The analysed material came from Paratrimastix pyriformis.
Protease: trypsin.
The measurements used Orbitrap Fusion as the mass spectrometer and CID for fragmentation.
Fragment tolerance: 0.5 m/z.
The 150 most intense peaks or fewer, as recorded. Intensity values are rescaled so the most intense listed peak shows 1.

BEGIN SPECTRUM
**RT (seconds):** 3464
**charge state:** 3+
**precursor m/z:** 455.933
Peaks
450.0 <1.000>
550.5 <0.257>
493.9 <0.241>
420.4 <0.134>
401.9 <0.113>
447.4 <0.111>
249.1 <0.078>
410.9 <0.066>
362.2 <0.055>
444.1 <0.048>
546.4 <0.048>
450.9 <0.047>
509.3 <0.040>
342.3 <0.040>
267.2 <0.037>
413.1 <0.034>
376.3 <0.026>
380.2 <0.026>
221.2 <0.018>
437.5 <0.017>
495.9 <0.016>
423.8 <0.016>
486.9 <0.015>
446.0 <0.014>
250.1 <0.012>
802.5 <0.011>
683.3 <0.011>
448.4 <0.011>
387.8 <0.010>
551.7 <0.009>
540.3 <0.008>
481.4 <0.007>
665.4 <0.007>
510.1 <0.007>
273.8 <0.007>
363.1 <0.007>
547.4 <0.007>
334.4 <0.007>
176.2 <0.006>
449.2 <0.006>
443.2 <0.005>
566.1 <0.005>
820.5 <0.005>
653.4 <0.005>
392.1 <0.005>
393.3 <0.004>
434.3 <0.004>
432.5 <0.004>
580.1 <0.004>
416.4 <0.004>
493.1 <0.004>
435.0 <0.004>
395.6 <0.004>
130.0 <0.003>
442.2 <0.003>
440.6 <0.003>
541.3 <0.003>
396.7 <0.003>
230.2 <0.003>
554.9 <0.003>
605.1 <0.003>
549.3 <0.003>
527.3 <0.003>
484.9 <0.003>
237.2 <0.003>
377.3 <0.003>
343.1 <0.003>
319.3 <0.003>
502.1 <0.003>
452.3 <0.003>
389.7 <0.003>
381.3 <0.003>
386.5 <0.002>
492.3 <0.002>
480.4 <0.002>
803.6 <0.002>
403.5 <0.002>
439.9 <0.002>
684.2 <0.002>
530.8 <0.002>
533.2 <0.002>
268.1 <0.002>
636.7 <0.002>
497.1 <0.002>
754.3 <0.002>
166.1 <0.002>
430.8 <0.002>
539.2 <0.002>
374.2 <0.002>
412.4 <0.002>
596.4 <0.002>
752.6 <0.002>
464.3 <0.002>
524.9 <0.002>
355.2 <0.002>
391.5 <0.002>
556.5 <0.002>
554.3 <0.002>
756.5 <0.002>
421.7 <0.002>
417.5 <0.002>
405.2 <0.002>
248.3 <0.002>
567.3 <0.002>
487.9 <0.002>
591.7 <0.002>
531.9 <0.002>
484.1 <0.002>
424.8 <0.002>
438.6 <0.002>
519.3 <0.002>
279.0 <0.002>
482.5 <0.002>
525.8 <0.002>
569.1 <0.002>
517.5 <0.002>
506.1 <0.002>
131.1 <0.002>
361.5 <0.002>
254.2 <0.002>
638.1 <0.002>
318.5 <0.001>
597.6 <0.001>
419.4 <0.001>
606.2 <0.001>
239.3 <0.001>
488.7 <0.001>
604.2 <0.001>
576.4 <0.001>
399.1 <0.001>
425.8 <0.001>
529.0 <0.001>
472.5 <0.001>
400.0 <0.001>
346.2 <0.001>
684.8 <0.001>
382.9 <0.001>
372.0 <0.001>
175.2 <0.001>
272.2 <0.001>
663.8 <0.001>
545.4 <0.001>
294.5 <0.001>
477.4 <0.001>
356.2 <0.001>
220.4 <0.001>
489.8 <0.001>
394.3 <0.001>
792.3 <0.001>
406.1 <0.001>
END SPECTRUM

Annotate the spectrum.
y1 +K(tmt)	376.3
y2 +A	447.4
y3 +V	546.4
y6^2+ +GVH	420.4
y7^2+ +F	493.9
y8^2+ +I	550.5
y9^3+ +H	413.1
b2 +EH	267.2
b3 +I	380.2
b7^2+	410.9
b2-H2O	249.1
b3-H2O	362.2
b4-H2O	509.3
b7-H2O^2+	401.9
parent-H2O^3+	450.0
b3-H2O isotope	363.1
y1 isotope	377.3
b3 isotope	381.3
y2 isotope	448.4
b4-H2O isotope	510.1
y3 isotope	547.4

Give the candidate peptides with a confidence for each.
EHIFGVHVAK(tmt)
Assignment confidence: 99%
Alternative assignments: nothing close

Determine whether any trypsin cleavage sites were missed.
Zero.